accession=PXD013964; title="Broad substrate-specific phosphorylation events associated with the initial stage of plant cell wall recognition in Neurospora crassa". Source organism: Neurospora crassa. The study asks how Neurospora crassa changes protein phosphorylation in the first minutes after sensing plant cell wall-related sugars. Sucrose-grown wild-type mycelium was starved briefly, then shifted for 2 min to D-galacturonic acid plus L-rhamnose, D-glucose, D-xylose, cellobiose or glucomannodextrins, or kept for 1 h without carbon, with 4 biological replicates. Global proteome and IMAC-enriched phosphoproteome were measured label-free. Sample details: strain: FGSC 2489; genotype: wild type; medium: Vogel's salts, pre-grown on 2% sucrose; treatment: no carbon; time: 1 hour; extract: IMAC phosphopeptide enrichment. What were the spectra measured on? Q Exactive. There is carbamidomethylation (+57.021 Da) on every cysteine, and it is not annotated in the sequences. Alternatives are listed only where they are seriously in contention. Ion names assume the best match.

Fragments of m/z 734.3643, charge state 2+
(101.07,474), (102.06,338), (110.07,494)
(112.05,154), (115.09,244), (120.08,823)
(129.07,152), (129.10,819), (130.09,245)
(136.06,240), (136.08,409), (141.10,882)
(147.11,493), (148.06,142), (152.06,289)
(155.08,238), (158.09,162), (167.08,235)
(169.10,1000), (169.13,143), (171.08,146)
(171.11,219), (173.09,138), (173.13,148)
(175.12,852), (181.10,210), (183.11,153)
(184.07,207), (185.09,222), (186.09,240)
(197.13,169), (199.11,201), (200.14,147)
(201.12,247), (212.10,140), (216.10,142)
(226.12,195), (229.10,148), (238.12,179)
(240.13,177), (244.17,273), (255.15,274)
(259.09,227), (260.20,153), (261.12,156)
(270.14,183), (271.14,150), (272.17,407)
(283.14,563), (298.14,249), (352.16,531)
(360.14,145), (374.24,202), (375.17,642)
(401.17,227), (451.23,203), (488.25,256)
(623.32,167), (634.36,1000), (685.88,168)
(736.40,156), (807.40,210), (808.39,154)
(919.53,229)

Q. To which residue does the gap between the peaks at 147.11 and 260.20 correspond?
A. A difference of 113.09 is observed; it matches leucine or isoleucine (L/I), residue mass 113.08.

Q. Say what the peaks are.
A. 147.11 is y1 +K; 260.20 is y2 +I; 374.24 is y3 +N; 634.36 is y5 +PY; 919.53 is y8 +TAL; 169.10 is b2 +PA; 283.14 is b3 +N; 129.10 is y1-H2O; 130.09 is y1-NH3; 352.16 is b4-H3PO4; 451.23 is b5-H3PO4; 736.40 is b8-H3PO4; 141.10 is a2; 255.15 is a3; 375.17 is internal-PYN; 488.25 is internal-LPYN; 136.08 is Imm-Y

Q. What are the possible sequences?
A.
* PANS(+79.97)VTALPYNIK, high

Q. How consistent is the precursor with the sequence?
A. Calculated m/z 734.3658 implies an error of -2.0 ppm.